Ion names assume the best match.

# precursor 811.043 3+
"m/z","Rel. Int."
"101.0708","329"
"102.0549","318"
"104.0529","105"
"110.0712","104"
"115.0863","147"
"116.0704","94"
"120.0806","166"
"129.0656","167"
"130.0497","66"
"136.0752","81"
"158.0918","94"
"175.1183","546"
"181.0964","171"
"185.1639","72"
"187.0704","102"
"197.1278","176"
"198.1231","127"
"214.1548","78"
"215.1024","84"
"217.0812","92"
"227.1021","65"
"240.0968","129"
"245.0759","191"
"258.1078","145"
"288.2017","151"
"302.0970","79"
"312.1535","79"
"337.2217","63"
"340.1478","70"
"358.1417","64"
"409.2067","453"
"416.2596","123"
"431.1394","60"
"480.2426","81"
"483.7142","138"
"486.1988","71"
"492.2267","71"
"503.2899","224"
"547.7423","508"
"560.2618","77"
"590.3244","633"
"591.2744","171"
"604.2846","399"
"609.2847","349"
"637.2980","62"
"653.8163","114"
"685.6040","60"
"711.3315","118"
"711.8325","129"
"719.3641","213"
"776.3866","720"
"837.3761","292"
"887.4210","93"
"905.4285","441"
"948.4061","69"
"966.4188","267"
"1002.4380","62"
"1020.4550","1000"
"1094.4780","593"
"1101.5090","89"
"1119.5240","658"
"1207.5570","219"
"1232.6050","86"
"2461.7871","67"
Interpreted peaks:
1020.46  y9
776.39  y7
1119.52  y10
590.32  y5
175.12  y1
905.43  y8
101.07  Q immonium
102.05  E immonium
503.29  y4
719.36  y6
245.08  DE internal
288.20  y2
258.11  b2
240.10  b2-H2O
416.26  y3
104.05  M immonium
187.07  b1
158.09  y1-NH3
887.42  y8-H2O
217.08  ES internal
1101.51  y10-H2O
1232.61  y11
215.10  VD internal
302.10  DEG internal
560.26  y10^2+
486.20  b4
358.14  PME internal
1002.44  y9-H2O
431.14  DEGE internal
Best candidate: [+57.0215]-EAPMIDPMEQIVDEGESSQIR
P(correct): 80%
Next best: E[+57.0215]APMIDPMEQIVDEGESSQIR - 10%
These differ only in where the modification sits.
Precursor neutral mass: 2430.107 Da

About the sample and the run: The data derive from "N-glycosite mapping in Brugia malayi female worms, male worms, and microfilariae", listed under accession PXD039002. The sample was taken from Brugia malayi. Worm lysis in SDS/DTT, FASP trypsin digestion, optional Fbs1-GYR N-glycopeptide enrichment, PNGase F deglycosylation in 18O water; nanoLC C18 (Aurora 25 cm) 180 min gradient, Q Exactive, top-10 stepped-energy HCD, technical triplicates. Conditions of this sample: material: whole worms; time: adult male; treatment: PNGase F deglycosylation in 18O water; extract: total tryptic peptides (no enrichment). The sample was digested using trypsin. Spectrometer: Q Exactive.